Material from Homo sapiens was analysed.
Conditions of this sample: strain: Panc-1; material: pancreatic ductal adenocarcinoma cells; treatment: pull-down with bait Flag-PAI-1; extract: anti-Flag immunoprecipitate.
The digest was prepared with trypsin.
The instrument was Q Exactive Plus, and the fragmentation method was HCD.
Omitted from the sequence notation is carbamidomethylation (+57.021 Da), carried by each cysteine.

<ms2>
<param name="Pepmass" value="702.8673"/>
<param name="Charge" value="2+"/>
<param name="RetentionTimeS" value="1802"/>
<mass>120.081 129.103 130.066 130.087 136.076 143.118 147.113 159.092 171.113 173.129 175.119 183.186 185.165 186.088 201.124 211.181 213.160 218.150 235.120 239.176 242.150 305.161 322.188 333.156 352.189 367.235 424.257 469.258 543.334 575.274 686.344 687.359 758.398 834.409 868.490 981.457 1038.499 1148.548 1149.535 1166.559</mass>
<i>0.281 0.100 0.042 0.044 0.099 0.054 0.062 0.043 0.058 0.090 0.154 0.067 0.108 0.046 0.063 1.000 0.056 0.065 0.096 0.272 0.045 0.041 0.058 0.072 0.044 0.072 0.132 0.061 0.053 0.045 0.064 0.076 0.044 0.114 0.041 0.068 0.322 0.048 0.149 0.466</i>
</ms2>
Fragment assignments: 175.119 -> y1; 322.188 -> y2; 469.258 -> y3; 352.189 -> y5 2+; 834.409 -> y6; 1038.499 -> y8; 1166.559 -> y9; 239.176 -> b2; 367.235 -> b3; 424.257 -> b4; 305.161 -> y2-NH3; 686.344 -> y5-NH3; 1149.535 -> y9-NH3; 575.274 -> y9-NH3 2+; 211.181 -> a2; 186.088 -> QG internal; 235.120 -> PH internal; 333.156 -> QGF internal; 120.081 -> imm F
Match: [+26.0157]-LVQGFMPHFFR, probability 0.85; another sequence or form, probability 0.15
Modified residues: an acetaldehyde adduct on the N-terminus
Calculated mass: 1403.7172 Da
Error: +2.0 ppm
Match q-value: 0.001
From protein: Plasminogen activator inhibitor 1 (SERPINE1, P05121)
Residues: 128-138
Protein's organism: Homo sapiens
Neutral mass: 1403.720 Da